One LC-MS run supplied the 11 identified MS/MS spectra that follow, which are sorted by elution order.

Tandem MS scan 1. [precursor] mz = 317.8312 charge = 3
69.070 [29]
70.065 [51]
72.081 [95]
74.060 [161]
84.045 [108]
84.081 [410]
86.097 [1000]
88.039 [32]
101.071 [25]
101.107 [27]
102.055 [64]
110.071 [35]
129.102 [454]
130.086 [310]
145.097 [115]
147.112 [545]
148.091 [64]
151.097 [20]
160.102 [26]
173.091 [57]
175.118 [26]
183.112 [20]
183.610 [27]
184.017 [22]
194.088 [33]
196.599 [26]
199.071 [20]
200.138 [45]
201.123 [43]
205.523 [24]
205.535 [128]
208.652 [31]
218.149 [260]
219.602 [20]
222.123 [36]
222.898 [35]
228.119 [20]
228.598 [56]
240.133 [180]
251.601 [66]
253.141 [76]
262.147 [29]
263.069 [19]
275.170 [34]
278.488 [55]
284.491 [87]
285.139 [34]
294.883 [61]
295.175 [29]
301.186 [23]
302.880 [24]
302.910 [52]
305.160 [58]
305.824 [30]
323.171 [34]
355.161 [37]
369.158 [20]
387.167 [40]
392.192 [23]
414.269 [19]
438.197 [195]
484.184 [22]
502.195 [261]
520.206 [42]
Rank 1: EKM(ox)DLTAK (probable, 95%)
Marked peaks: immonium L/I 86.097, y1 147.112, y1-H2O 129.102, immonium K-NH3 84.081, y1-NH3 130.086, b4-H2O 502.195, y2 218.149, b2-H2O 240.133, y1^2 74.060, internal TA-CO 145.097, immonium E-H2O 84.045, b4-H2O^2 251.601, a1 102.055, internal TA 173.091, y2-H2O 200.138, y2-NH3 201.123, b4 520.206, b3-H2O 387.167, b3-H2O^2 194.088, immonium D 88.039, immonium K 101.107, y3^2 160.102, y3-H2O 301.186, y3-H2O^2 151.097, internal M(ox)D 263.069, y4-H2O 414.269

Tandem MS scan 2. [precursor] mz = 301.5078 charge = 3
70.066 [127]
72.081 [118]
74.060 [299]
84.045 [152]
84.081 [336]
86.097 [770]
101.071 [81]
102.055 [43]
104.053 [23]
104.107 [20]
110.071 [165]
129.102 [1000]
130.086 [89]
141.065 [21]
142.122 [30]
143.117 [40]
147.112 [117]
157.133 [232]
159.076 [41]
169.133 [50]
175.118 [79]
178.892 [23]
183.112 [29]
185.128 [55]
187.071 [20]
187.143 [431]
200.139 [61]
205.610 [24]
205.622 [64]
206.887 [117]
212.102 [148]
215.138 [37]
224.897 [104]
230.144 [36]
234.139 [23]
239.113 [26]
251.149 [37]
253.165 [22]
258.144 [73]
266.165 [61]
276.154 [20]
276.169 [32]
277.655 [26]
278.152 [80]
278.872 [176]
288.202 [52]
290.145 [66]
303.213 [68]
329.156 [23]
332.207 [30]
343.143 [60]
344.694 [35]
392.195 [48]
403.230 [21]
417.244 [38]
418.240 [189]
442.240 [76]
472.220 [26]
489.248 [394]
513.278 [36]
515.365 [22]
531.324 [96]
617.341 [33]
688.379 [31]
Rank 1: TLAKPNMK (secure, 99%)
Marked peaks: y1-H2O 129.102, immonium L/I 86.097, a2 187.143, y4 489.248, immonium K-NH3 84.081, y1^2 74.060, immonium P 70.066, y1 147.112, y1-NH3 130.086, y2 278.152, internal PNM 343.143, y3 392.195, b2 215.138, y6^2 344.694, y5 617.341, y6 688.379, y4-NH3 472.220, immonium M 104.053

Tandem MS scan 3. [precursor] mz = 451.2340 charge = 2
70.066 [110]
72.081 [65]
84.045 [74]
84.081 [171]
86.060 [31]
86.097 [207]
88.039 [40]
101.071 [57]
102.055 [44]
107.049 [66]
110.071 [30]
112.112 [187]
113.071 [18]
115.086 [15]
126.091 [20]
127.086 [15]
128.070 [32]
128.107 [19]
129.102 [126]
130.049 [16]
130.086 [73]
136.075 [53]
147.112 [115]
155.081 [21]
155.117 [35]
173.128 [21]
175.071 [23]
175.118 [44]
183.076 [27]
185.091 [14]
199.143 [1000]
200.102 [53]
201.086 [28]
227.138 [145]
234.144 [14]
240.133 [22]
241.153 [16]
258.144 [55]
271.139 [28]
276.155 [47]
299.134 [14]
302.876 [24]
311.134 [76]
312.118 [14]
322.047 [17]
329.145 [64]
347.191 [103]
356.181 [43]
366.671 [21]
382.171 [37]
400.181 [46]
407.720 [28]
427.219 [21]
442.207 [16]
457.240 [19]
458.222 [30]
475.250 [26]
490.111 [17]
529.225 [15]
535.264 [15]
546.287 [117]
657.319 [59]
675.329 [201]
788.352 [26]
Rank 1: EKEAPAEK (probable, 90%)
Marked peaks: immonium K-NH3 84.081, y1-H2O 129.102, y1 147.112, immonium P 70.066, y3 347.191, immonium E-H2O 84.045, y1-NH3 130.086, b2 258.144, y2 276.155, a1 102.055, b4 458.222, b2-H2O 240.133, y4-NH3 427.219

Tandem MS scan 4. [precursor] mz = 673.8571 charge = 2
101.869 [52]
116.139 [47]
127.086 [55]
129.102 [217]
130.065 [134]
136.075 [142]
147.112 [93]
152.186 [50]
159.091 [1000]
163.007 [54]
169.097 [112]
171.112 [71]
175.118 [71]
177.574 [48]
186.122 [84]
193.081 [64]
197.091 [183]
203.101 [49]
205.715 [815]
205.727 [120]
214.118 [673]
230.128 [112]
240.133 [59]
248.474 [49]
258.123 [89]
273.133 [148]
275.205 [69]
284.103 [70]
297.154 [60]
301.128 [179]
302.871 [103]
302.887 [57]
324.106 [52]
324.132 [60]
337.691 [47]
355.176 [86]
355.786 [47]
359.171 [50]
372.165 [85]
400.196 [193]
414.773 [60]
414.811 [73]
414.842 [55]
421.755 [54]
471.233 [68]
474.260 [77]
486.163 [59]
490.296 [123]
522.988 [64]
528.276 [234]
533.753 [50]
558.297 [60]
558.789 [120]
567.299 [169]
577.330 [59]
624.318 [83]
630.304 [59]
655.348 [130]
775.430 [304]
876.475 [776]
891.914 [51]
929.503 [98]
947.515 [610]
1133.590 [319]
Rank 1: VNWATTPSSQKK (secure, 99%)
Marked peaks: immonium W 159.091, y8 876.475, b2 214.118, y9 947.515, y10 1133.590, y7 775.430, internal PSSQK 528.276, y1-H2O 129.102, b3 400.196, b2-NH3 197.091, internal NW 301.128, y10^2 567.299, internal NW-CO 273.133, y4 490.296, y10-NH3^2 558.789, internal WA-CO 230.128, y9-H2O 929.503, y1 147.112, internal WA 258.123, internal NWA 372.165, a2 186.122, y11^2 624.318, y9^2 474.260, y2 275.205, b4 471.233, y10-H2O^2 558.297, y5 577.330, internal WAT 359.171, internal TT 203.101, y6^2 337.691

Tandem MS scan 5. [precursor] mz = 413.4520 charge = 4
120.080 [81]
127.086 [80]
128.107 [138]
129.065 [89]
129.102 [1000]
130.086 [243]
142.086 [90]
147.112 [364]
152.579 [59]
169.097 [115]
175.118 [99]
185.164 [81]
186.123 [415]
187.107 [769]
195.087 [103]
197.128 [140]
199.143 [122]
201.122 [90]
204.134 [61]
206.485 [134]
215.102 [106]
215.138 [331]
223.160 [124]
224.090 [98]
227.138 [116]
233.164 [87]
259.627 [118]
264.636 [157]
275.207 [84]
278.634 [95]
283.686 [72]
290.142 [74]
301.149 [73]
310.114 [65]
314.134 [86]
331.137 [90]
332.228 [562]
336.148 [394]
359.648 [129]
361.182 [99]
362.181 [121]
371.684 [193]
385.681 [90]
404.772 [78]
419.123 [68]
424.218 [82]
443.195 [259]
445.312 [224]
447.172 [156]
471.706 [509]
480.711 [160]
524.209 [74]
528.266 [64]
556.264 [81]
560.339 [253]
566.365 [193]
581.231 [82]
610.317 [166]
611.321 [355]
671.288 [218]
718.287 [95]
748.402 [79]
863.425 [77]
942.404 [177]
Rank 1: EIHGHDVDGMDLGKK (secure, 99%)
Marked peaks: y1-H2O 129.102, internal DV-CO 187.107, y3 332.228, b9-H2O^2 471.706, internal GK 186.123, b6-H2O^2 336.148, y1 147.112, a2 215.138, b8-H2O^2 443.195, y5 560.339, y1-NH3 130.086, y4 445.312, b6-H2O 671.288, b9-H2O 942.404, b9^2 480.711, internal HGHD 447.172, y4^2 223.160, b3-H2O 362.181, internal DV 215.102, internal HG 195.087, b5-H2O^2 278.634, b7-H2O^2 385.681, y2 275.207, b5-H2O 556.264, y7 748.402, y8 863.425, internal DGMD 419.123, internal GHD 310.114

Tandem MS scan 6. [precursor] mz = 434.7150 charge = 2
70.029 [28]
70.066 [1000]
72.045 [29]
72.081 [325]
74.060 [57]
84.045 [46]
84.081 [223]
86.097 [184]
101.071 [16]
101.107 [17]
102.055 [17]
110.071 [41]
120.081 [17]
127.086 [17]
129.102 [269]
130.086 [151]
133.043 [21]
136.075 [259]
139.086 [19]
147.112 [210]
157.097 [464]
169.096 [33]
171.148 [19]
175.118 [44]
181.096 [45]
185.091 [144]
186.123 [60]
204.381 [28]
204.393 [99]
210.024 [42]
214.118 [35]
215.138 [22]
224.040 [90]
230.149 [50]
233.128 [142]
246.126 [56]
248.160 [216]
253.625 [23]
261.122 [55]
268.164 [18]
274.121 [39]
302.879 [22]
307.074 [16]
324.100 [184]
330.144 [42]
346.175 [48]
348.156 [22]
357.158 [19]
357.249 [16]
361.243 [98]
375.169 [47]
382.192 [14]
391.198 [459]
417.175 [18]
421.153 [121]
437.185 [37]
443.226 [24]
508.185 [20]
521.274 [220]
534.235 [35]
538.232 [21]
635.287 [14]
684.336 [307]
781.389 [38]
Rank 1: SPYC(cam)ITK (secure, 99%)
Marked peaks: immonium P 70.066, a2 157.097, y6^2 391.198, y5 684.336, y1-H2O 129.102, immonium Y 136.075, immonium K-NH3 84.081, y4 521.274, y2 248.160, y1 147.112, internal YC(cam) 324.100, immonium L/I 86.097, y1-NH3 130.086, b2 185.091, internal PY-CO 233.128, internal PYC(cam) 421.153, y3 361.243, immonium T 74.060, internal C(cam)I-CO 246.126, internal PY 261.122, y2-H2O 230.149, internal C(cam)IT 375.169, b3-H2O 330.144, internal C(cam)I 274.121, y6 781.389, internal YC(cam)I 437.185, internal PYC(cam)I 534.235, internal IT 215.138, b3 348.156, immonium C(cam) 133.043, internal YC(cam)IT 538.232, b4 508.185, internal C(cam)IT-H2O 357.158, immonium K 101.107, internal PYC(cam)IT 635.287, y6-H2O^2 382.192

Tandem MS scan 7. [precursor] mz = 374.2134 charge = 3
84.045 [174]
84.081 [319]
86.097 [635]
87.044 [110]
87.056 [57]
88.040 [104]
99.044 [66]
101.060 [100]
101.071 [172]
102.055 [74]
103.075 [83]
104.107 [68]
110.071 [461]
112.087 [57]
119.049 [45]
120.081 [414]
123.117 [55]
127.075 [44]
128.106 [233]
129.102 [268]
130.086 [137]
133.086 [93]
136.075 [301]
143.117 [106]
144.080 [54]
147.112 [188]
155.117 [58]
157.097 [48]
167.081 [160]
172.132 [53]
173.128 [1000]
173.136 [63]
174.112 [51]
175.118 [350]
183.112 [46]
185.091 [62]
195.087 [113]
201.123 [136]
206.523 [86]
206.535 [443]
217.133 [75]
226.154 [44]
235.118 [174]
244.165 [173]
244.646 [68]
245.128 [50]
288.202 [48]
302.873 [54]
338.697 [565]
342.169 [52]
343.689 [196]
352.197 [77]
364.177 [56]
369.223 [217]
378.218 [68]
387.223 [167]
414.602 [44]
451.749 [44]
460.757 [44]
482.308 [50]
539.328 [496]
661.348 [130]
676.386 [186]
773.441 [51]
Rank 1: TVFPHGLPPR (secure, 99%)
Marked peaks: a2 173.128, immonium L/I 86.097, y6^2 338.697, y5 539.328, immonium H 110.071, immonium F 120.081, y1 175.118, y3 369.223, y6 676.386, internal PH 235.118, y7^2 387.223, b2 201.123, internal HG 195.087, y3-NH3 352.197, internal FP-CO 217.133, immonium R-NH3 112.087, y7 773.441, internal FP 245.128, y4 482.308, b2-H2O 183.112, y8^2 460.757

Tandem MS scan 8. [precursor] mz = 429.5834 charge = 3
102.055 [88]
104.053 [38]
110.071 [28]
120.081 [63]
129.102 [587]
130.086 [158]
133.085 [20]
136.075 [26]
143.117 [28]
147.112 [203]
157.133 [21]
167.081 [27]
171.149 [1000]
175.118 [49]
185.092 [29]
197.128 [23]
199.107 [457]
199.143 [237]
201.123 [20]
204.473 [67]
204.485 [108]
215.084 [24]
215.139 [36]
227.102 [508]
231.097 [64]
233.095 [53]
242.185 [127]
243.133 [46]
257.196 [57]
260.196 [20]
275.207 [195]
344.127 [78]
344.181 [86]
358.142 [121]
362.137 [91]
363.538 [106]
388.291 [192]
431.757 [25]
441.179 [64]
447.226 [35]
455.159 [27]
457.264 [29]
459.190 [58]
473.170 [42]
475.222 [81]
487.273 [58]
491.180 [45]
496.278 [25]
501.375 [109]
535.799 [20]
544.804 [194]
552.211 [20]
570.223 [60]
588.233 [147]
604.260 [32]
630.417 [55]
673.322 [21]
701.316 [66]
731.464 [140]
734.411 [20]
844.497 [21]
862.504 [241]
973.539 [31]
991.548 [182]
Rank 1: VVPEMTEILKK (secure, 99%)
Marked peaks: a2 171.149, y1-H2O 129.102, internal PE 227.102, internal PE-CO 199.107, y7 862.504, b2 199.143, y1 147.112, y2 275.207, y9^2 544.804, y3 388.291, y8 991.548, y1-NH3 130.086, internal PEMTE 588.233, y6 731.464, internal LK 242.185, internal PEM 358.142, y4 501.375, y9^3 363.538, internal EMT 362.137, immonium E 102.055, internal TEI 344.181, internal MTEI 475.222, internal EMT-H2O 344.127, internal PEMTEI 701.316, internal TE 231.097, y8-H2O^2 487.273, internal PEMT 459.190, y2-H2O 257.196, y5 630.417, internal MT 233.095, internal EI 243.133, internal EMTE 491.180, immonium M 104.053, internal EI-CO 215.139, y8-H2O 973.539, internal TEIL 457.264, y7^2 431.757, y8^2 496.278, internal MT-H2O 215.084, internal VP 197.128, y7-H2O 844.497, y9-H2O^2 535.799

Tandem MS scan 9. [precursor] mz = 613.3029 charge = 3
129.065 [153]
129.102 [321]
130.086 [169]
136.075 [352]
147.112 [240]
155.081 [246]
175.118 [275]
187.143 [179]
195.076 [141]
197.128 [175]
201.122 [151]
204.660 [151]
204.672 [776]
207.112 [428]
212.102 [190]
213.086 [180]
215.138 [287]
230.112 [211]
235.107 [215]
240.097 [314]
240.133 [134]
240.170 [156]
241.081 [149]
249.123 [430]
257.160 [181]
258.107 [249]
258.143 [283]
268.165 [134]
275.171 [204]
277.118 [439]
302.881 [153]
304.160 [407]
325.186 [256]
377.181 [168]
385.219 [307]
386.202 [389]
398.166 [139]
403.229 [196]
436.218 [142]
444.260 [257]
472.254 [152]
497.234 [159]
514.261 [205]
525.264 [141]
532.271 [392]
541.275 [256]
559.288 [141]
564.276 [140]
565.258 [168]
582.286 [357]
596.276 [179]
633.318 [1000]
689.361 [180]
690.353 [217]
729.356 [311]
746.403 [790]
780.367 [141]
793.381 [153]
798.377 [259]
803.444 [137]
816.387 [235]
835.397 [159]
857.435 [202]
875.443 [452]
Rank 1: QEPGLGFSFELTEQQK (secure, 99%)
Marked peaks: y5 633.318, y6 746.403, y7 875.443, internal FE 277.118, internal FE-CO 249.123, internal FS-CO 207.112, y4 532.271, y3-NH3 386.202, b6 582.286, y1-H2O 129.102, b2-H2O 240.097, b7 729.356, y3-H2O 385.219, internal LT 215.138, y2-NH3 258.143, b8-H2O 798.377, internal PGLG 325.186, b2 258.107, internal PG 155.081, y1 147.112, b8 816.387, internal FS 235.107, a2 230.112, y4-H2O 514.261, y2 275.171, y7-H2O 857.435, y3 403.229, y2-H2O 257.160, internal LT-CO 187.143, internal LT-H2O 197.128, y1-NH3 130.086, b6-NH3 565.258, internal PGLGF 472.254, b2-NH3 241.081, b5 525.264, internal PGLGFS 559.288, b6-H2O 564.276, internal PGL 268.165

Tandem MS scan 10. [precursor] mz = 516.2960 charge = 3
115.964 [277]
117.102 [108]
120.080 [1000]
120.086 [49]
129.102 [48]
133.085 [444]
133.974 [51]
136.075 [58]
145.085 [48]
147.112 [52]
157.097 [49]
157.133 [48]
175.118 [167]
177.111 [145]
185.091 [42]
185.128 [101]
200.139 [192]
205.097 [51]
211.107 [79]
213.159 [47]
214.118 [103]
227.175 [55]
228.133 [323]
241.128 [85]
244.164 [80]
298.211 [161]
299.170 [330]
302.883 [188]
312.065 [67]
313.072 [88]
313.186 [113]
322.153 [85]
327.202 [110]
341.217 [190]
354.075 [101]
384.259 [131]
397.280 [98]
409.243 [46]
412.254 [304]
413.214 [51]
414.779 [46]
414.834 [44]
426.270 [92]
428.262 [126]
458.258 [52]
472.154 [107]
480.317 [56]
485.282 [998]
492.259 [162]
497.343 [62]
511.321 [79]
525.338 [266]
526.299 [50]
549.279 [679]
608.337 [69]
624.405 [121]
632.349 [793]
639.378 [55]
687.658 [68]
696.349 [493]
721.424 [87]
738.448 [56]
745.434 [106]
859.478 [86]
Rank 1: VQAILVNIFGGIM(ox)R (secure, 99%)
Marked peaks: immonium F 120.080, y5-CH4SO 485.282, y6-CH4SO 632.349, y5 549.279, y6 696.349, b3 299.170, b2 228.133, b4 412.254, b5 525.338, a2 200.139, y1 175.118, y4 492.259, internal AIL 298.211, a4 384.259, y4-CH4SO 428.262, b6 624.405, internal QAI 313.186, internal LVN 327.202, y7-CH4SO 745.434, internal VN 214.118, internal AI 185.128, internal AILV 397.280, internal QAIL 426.270, b7-NH3 721.424, y8-CH4SO 859.478, y2 322.153, b2-NH3 211.107, a5 497.343, b7 738.448, internal IL 227.175, internal FG 205.097, internal AI-CO 157.133, internal LV 213.159

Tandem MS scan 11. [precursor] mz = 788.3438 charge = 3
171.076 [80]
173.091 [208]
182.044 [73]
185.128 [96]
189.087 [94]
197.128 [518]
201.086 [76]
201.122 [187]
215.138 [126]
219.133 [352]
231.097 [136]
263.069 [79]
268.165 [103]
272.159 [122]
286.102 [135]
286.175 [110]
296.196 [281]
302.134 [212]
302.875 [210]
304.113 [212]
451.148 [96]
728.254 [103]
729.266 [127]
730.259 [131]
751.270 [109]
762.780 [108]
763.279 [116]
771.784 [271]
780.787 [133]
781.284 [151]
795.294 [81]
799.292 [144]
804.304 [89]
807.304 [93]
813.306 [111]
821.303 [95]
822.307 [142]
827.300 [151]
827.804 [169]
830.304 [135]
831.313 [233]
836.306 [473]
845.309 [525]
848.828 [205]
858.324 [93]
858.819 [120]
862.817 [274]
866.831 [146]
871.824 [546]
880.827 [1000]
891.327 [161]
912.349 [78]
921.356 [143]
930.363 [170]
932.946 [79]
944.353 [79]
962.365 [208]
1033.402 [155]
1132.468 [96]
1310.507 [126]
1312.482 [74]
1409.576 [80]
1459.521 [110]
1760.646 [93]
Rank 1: TSDM(ox)GGYATC(cam)HDFTEAVITALS (secure, 99%)
Marked peaks: b16^2 880.827, b16-H2O^2 871.824, b15^2 845.309, internal IT-H2O 197.128, b15-H2O^2 836.306, y2 219.133, b14-H2O^2 771.784, b3 304.113, internal TEA 302.134, internal AT 173.091, y2-H2O 201.122, b17^2 930.363, b8-H2O 781.284, b8 799.292, b17-H2O^2 921.356, internal TE 231.097, b3-H2O 286.102, b14^2 780.787, b13^2 730.259, internal IT 215.138, y3-H2O 272.159, internal ITA 286.175, b13 1459.521, internal ITA-H2O 268.165, b7 728.254, internal AL 185.128, b4 451.148, b2 189.087, b16 1760.646, b2-H2O 171.076, internal DM(ox) 263.069, internal EA 201.086

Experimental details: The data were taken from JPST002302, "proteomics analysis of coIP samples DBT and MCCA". The origin of the sample is Mus musculus. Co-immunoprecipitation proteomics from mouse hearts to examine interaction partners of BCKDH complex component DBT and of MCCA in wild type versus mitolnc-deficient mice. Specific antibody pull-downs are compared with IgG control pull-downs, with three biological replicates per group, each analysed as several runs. Experimental condition: genotype: wild type; treatment: anti-MCCA antibody pull-down. Protein cleavage by trypsin. The instrument was Q Exactive, and the fragmentation method was HCD.